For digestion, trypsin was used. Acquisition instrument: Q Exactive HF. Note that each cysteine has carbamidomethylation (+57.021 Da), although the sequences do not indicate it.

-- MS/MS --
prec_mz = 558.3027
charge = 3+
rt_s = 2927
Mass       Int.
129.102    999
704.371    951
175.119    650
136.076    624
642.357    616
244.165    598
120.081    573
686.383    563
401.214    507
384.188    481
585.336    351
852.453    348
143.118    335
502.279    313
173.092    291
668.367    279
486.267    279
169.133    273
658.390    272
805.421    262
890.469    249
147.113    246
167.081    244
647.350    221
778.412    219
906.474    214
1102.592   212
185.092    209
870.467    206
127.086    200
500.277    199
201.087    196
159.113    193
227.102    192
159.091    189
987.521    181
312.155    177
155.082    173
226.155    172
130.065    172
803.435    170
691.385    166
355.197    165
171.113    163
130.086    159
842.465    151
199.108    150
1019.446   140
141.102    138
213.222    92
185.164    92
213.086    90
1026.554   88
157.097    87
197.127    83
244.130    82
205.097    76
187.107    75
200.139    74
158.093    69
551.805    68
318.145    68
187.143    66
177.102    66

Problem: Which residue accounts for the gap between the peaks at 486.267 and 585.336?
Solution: Between the peaks lies a gap of 99.069, matching valine (V), for which the residue mass is 99.068.

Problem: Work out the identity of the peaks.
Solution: 175.119 = y1+ +R, 401.214 = y3+ +PE, 500.277 = y4+ +V, 647.350 = y5+ +F, 704.371 = y6+ +G, 803.435 = y7+ +V, 890.469 = y8+ +S, 987.521 = y9+ +P, 486.267 = b4+, 585.336 = b5+ +V, 686.383 = b6+ +T, 870.467 = b8+ +PS, 1026.554 = b10+ +VG, 158.093 = y1-NH3+, 384.188 = y3-NH3+, 127.086 = b2-NH3++, 668.367 = b6-H2O+, 852.453 = b8-H2O+, 658.390 = a6+, 129.102 = int(VG-CO), 157.097 = int(VG), 159.113 = int(SV-CO), 167.081 = int(PS-H2O), 169.133 = int(VP-CO), 171.113 = int(TP-CO), 177.102 = int(GF-CO), 185.092 = int(PS), 187.107 = int(SV), 197.127 = int(VP), 199.108 = int(TP), 205.097 = int(GF), 227.102 = int(PE), 244.130 = int(SVG), 120.081 = imm. F

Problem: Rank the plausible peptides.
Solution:
1. RIESVTPSVGFVPER (high)

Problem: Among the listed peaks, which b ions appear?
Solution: b4, b5, b6, b8 and b10.